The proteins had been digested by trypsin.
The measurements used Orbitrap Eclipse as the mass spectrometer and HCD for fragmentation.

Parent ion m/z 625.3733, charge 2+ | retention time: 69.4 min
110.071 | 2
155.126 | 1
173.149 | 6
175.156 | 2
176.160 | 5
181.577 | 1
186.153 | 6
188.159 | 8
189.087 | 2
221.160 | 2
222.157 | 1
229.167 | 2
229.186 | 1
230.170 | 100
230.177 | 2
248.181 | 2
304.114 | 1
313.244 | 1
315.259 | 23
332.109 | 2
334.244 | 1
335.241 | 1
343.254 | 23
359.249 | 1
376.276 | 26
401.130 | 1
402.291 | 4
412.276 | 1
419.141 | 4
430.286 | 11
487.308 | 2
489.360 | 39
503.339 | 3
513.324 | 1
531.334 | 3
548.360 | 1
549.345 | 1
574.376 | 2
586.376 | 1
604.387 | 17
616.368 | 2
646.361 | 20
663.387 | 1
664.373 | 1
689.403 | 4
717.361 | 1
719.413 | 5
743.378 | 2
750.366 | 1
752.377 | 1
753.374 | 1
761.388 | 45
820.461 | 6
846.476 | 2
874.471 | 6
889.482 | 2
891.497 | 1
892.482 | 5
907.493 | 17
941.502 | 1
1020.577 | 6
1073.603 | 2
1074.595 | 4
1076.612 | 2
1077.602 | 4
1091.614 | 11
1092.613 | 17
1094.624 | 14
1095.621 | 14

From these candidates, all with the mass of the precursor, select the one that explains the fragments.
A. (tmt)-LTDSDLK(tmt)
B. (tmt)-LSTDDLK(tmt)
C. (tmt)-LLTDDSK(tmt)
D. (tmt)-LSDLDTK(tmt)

(tmt)-LSTDDLK(tmt), labeled B.

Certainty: 0.99
Peak assignments: 189.09 (ST internal); 230.17 (intact tag); 304.11 (STD internal); 315.26 (a1); 332.11 (TDD internal); 343.25 (b1); 359.25 (y1-NH3); 376.28 (y1); 402.29 (a2); 412.28 (b2-H2O); 419.14 (STDD internal); 430.29 (b2); 489.36 (y2); 503.34 (a3); 513.32 (b3-H2O); 531.33 (b3); 586.38 (y3-H2O); 604.39 (y3); 616.37 (parent-H2O 2+); 646.36 (b4); 719.41 (y4); 743.38 (b5-H2O); 761.39 (b5); 820.46 (y5); 846.48 (a6); 874.47 (b6); 889.48 (y6-H2O); 907.49 (y6)